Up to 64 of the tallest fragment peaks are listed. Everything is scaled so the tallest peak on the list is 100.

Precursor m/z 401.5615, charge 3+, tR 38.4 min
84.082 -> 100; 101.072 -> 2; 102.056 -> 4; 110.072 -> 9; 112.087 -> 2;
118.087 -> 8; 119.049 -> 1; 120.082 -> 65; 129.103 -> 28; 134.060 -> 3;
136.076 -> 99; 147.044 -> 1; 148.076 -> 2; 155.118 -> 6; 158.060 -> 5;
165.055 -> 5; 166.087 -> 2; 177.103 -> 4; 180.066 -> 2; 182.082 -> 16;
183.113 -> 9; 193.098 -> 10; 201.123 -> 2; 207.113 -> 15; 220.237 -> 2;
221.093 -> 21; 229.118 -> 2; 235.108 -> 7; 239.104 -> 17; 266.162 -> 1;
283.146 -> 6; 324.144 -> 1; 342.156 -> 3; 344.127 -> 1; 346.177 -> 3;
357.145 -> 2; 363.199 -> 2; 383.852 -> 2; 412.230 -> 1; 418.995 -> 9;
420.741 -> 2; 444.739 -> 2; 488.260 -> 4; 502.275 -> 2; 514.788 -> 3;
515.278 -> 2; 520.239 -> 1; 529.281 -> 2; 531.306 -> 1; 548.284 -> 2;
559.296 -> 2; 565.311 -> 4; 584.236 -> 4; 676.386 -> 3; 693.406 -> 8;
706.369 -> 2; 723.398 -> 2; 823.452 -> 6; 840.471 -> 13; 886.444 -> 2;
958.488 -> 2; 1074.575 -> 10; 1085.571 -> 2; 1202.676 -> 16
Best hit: KAYFKRYQV
Probability correct: 99%
Other possibilities: none
PTMs: none | Elemental formula: C58H87N15O13 | Mass error: +1.6 ppm | Share of listed intensity explained: 67% | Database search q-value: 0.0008 | Protein: Large ribosomal subunit protein uL18 (RPL5, P46777) | Protein positions: 10-18 | Organism: Homo sapiens | Neutral mass: 1201.663 Da | Stretches of unproven order: R6-Q8
Ions assigned: [(84.082, "imm. K-NH3"), (101.072, "imm. Q"), (112.087, "imm. R-NH3"), (118.087, "y1"), (120.082, "imm. F"), (136.076, "imm. Y"), (183.113, "b2-NH3"), (207.113, "internal-AY-CO"), (229.118, "y2-NH3"), (235.108, "internal-AY"), (346.177, "b3-NH3"), (363.199, "b3"), (412.230, "y6-NH3^2+"), (420.741, "y6^2+"), (502.275, "y7^2+"), (529.281, "y8-NH3^2+"), (548.284, "y4-NH3"), (565.311, "y4"), (676.386, "y5-NH3"), (693.406, "y5"), (823.452, "y6-NH3"), (840.471, "y6"), (1074.575, "y8"), (1085.571, "b8"), (1202.676, "prec")]

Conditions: Origin (species): Homo sapiens. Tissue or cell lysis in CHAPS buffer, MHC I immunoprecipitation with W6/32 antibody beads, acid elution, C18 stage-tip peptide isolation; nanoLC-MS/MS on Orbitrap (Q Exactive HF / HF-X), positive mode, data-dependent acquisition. Sample details: extract: MHC class I immunoprecipitated peptides. No digest: the peptides were measured without adding a protease.